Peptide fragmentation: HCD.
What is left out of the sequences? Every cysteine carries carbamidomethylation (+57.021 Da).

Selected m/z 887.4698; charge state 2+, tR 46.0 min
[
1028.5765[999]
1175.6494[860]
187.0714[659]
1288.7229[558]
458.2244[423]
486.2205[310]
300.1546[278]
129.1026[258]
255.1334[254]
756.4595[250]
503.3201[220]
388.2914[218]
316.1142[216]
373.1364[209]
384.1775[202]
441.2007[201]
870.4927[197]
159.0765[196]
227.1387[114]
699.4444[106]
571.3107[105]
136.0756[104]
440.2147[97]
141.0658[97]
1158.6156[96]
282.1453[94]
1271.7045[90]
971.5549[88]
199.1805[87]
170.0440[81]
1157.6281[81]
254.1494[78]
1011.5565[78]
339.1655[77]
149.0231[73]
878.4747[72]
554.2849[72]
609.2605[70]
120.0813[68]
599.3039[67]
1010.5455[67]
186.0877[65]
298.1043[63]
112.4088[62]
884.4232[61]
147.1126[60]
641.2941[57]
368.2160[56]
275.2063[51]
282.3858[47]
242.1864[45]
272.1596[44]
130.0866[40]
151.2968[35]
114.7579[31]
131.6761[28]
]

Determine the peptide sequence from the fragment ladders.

Charge 2+ and m/z 887.4698 put the neutral mass of the precursor at 1772.925 Da.

y series from the C-terminal end, starting value H2O + H+ (19.018):
y1 147.1126: +128.0948 = K
y2 275.2063: +128.0937 = K
y3 388.2914: +113.0851 = L/I
y4 503.3201: +115.0287 = D
y6 699.4444: +196.1243 = maybe P + V; order not shown
y7 756.4595: +57.0151 = G
y8 870.4927: +114.0332 = N
y9 971.5549: +101.0622 = T
y10 1028.5765: +57.0216 = G
y11 1175.6494: +147.0729 = F
y12 1288.7229: +113.0735 = L/I
Step from the last y ion to MH+: 485.21 = residues not identified by this step

From the N-terminus, the b series, with one proton (1.007) as its origin:
b? 187.0714: +186.0641 = maybe W, or A + D, or E + G; order not shown
b? 316.1142: +129.0428 = E
b? 373.1364: +57.0222 = G
b? 486.2205: +113.0841 = L/I
b? 599.3039: +113.0834 = L/I

What the steps support is [gap 186.0641]EGLLFGTNG[gap 196.1243]DLKK; they leave the rest open. Mass does not tell L from I, so L stands for either.

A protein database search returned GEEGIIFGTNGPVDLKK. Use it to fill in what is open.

186.0641 Da is GE, whose residues add up to 186.064.
196.1243 Da is PV, whose residues add up to 196.121.
Peptide mass: 1772.931 Da (calculated).

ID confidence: confident, 99%
Explained peaks: 1028.58 is y10, 1175.65 is y11, 187.07 is b2, 1288.72 is y12, 458.22 is a5, 486.22 is b5, 300.15 is internal EGI, 129.10 is y1-H2O, 756.46 is y7, 503.32 is y4, 388.29 is y3, 316.11 is b3, 373.14 is b4, 870.49 is y8, 159.08 is a2, 699.44 is y6, 571.31 is a6, 1158.62 is y11-NH3, 282.15 is internal EGI-H2O, 1271.70 is y12-NH3, 971.55 is y9, 1157.63 is y11-H2O, 254.15 is internal GPV, 1011.56 is y10-NH3, 878.47 is parent-H2O^2, 120.08 is imm. F, 599.30 is b6, 298.10 is b3-H2O, 147.11 is y1, 275.21 is y2, 242.19 is internal LK, 130.09 is y1-NH3